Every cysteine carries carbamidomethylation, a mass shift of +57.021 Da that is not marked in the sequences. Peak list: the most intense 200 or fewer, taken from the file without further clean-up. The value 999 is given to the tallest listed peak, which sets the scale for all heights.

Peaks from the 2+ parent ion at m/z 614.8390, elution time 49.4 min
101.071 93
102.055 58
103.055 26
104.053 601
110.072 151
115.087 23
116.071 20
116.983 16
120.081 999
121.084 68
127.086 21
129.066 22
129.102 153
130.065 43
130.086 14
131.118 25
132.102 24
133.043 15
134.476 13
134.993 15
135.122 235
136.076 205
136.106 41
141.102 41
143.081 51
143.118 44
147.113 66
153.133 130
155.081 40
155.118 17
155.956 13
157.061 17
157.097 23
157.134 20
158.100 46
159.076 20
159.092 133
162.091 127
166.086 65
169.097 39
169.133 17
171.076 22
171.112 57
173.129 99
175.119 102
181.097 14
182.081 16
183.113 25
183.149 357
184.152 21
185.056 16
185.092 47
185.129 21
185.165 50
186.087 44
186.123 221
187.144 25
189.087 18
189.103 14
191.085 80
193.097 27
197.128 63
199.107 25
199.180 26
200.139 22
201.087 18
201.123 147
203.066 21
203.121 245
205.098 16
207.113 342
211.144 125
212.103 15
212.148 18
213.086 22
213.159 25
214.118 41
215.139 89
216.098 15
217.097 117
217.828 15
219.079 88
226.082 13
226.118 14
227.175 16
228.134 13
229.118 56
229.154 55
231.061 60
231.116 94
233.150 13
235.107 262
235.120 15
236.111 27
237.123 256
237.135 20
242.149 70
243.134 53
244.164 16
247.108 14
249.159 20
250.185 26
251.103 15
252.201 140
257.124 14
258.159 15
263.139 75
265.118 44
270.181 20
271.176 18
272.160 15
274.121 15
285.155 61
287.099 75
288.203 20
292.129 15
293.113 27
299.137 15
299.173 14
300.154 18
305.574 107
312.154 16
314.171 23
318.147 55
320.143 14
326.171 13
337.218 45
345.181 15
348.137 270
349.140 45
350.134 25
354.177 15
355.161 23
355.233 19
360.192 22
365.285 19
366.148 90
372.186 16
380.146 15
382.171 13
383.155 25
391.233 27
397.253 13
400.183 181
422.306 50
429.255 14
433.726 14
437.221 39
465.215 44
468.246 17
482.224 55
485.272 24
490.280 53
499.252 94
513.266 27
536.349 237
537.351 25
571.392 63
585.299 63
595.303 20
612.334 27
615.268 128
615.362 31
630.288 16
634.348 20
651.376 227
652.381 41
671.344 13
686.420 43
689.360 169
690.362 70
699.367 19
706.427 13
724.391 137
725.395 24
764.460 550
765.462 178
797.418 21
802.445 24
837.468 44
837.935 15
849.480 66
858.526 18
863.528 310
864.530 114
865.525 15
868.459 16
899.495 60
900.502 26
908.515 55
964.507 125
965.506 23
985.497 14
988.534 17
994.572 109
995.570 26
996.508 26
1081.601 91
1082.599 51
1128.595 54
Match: FSMVIDNGIVK(+6.02)
How sure: near certain, 99%
Modified residues: a heavy SILAC label on K11 | Molecular formula: C49[13C]6H91N13O16S | Monoisotopic mass: 1227.6629 Da | Intensity explained: 51% | Bonds covered: 10 of 10 | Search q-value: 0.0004 | Source protein: Peroxiredoxin-5, mitochondrial (Prdx5, P99029) | Taxon: Mus musculus | Residues whose order the peaks leave open: none
Interpreted peaks: y1 (153.133), y2 (252.201), y3 (365.285), y4 (422.306), y5 (536.349), y6 (651.376), y7 (764.460), y8 (863.528), y9 (994.572), y10 (1081.601), b2 (235.107), b3 (366.148), b4 (465.215), y1-H2O (135.122), y1-NH3 (136.106), y6-NH3 (634.348), b2-H2O (217.097), b3-H2O (348.137), a2 (207.113), a4 (437.221), internal GI-CO (143.118), internal GI (171.112), internal VI-CO (185.165), internal SM-CO (191.085), internal ID-CO (201.123), internal MV-CO (203.121), internal VI (213.159), internal SM (219.079), internal ID (229.118), internal MV (231.116), internal GIV (270.181), internal NGI (285.155), internal DNG (287.099), internal SMV (318.147), internal IDNG (400.183), imm(M) (104.053), imm(F) (120.081), imm(F) M+1 (121.084), b2 M+1 (236.111), b3-H2O M+1 (349.140), y5 M+1 (537.351), y6 M+1 (652.381), y7 M+1 (765.462), y8 M+1 (864.530), y9 M+1 (995.570), y10 M+1 (1082.599)

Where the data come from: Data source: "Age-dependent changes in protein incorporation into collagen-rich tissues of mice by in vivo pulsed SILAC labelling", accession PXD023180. The origin of the sample is Mus musculus. Recorded for this sample: treatment: pulsed SILAC heavy lysine diet. The protease here was trypsin. The data were collected using HCD fragmentation.